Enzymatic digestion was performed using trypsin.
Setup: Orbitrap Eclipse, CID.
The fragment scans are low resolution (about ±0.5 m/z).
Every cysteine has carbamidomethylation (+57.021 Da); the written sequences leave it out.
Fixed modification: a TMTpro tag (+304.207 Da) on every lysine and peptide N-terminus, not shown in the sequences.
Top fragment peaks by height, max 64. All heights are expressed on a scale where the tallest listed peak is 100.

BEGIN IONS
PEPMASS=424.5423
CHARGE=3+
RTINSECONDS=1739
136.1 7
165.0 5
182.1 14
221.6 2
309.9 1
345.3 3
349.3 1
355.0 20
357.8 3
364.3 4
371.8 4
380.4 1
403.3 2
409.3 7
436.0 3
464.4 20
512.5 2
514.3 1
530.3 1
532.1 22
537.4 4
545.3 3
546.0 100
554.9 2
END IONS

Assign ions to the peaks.
182.1 -> y(1) | 345.3 -> y(2) | 530.3 -> y(4) | 371.8 -> b(3)^2+ | 436.0 -> b(4)^2+ | 464.4 -> b(5)^2+ | 546.0 -> b(6)^2+ | 136.1 -> imm(Y)

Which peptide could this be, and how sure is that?
HYHQGYY, 99%

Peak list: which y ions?
y1, y2 and y4.

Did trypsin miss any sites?
None.